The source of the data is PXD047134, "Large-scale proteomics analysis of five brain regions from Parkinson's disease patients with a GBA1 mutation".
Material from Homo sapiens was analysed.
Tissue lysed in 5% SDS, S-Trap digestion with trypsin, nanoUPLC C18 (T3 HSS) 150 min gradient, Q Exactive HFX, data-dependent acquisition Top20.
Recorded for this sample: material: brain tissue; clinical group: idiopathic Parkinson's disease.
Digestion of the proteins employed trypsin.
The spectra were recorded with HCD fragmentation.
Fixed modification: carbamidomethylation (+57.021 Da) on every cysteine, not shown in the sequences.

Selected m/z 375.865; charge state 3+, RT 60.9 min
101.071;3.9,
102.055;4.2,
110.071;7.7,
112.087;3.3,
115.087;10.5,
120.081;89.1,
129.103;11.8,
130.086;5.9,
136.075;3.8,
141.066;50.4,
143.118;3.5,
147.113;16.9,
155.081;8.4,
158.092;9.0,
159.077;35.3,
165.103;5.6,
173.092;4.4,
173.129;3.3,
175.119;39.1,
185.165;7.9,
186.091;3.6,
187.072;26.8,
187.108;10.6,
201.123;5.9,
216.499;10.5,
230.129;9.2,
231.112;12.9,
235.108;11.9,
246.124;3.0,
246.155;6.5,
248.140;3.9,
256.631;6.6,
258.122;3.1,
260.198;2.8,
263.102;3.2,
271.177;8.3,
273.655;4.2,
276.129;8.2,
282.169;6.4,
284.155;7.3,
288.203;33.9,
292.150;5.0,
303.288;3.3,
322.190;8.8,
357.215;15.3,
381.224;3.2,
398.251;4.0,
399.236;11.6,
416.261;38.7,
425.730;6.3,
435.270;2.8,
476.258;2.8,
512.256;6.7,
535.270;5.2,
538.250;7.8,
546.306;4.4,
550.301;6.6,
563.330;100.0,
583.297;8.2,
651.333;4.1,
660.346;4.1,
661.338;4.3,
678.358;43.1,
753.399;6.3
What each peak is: 175.119 y(1) | 246.155 y(2) | 512.256 y(4) | 256.631 y(4)(2+) | 583.297 y(5) | 292.150 y(5)(2+) | 753.399 y(7) | 425.730 y(8)(2+) | 284.155 y(8)(3+) | 158.092 y(1)-NH3 | 258.122 b(2)-H2O | 101.071 a(1) | 248.140 a(2) | 476.258 internal PGLAH | 102.055 immonium E | 110.071 immonium H | 112.087 immonium R-NH3 | 120.081 immonium F
Top candidate: QFPGLAHEAR
Est. probability: 99%
PTMs: none
Formula: C50H76N16O14
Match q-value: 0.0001
From protein: Protein O-linked-mannose beta-1,4-N-acetylglucosaminyltransferase 2 (POMGNT2, Q8NAT1)
Position in protein: 181-190
Stretches of unproven order: Q1-F2, G4-L5, H7-E8